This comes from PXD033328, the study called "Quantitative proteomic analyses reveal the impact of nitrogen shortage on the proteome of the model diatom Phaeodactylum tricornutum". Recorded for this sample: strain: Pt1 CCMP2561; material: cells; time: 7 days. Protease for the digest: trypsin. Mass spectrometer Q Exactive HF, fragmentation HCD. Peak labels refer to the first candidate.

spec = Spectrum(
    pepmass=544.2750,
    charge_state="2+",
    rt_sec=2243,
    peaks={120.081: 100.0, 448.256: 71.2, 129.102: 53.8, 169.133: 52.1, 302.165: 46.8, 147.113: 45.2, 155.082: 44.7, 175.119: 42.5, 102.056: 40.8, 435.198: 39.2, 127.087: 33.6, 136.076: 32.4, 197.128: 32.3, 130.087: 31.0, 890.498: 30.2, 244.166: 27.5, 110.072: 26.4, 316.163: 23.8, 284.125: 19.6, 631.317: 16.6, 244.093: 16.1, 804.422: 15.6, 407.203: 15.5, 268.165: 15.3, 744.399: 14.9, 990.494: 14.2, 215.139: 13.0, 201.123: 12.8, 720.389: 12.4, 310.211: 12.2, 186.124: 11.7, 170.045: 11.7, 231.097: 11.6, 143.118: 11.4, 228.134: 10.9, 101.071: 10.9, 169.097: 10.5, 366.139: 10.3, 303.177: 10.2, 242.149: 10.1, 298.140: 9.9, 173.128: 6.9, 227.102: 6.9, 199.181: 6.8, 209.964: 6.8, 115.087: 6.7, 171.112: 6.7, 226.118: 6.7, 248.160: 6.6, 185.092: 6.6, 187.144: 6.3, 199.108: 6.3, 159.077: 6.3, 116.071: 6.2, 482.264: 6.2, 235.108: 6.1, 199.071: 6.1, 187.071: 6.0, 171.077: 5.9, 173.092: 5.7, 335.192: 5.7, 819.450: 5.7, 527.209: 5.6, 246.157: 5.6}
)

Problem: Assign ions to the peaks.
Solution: y1 at 147.113, y4 at 448.256, y8 at 804.422, y10 at 990.494, b2 at 155.082, b3 at 284.125, b6 at 527.209, y1-H2O at 129.102, y1-NH3 at 130.087, a2 at 127.087, internal GEG at 244.093, internal LPG at 268.165, imm E at 102.056, imm F at 120.081

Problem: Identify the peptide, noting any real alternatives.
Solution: PGEGGELPGFK 0.99

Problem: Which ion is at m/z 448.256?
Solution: The peak at m/z 448.256 belongs to y4, i.e. the last 4 residues (PGFK), charge 1+.

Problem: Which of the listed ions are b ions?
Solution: b2, b3 and b6.